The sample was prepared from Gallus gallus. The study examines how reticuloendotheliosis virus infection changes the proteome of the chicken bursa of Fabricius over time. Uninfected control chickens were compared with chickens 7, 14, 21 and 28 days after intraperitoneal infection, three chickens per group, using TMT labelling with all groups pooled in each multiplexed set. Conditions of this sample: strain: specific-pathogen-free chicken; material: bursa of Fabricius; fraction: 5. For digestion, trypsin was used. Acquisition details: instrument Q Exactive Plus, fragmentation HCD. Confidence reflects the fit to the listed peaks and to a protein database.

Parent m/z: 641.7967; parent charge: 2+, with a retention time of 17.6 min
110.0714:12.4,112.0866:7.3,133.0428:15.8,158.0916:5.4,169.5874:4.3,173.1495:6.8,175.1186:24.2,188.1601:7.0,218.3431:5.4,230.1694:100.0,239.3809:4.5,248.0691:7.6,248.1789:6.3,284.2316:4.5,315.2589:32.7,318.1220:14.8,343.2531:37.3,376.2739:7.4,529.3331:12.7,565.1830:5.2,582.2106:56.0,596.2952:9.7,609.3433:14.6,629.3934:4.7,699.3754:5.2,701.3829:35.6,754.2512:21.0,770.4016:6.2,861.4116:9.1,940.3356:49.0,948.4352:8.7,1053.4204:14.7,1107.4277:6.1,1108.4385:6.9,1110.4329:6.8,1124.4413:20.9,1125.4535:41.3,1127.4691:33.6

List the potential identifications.
[TMT6plex]-IWGDC[Carbamidomethyl]SC[Carbamidomethyl]R
Confidence: 99%

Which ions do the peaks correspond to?
112.0866 = immonium R-NH3; 133.0428 = immonium C(cam); 158.0916 = y1-NH3; 175.1186 = y1; 230.1694 = tag ion; 248.0691 = int. C[Carbamidomethyl]S; 315.2589 = a1; 318.1220 = y2-NH3; 343.2531 = b1; 529.3331 = b2; 565.1830 = y4-NH3; 582.2106 = y4; 701.3829 = b4; 754.2512 = y6; 861.4116 = b5; 940.3356 = y7; 948.4352 = b6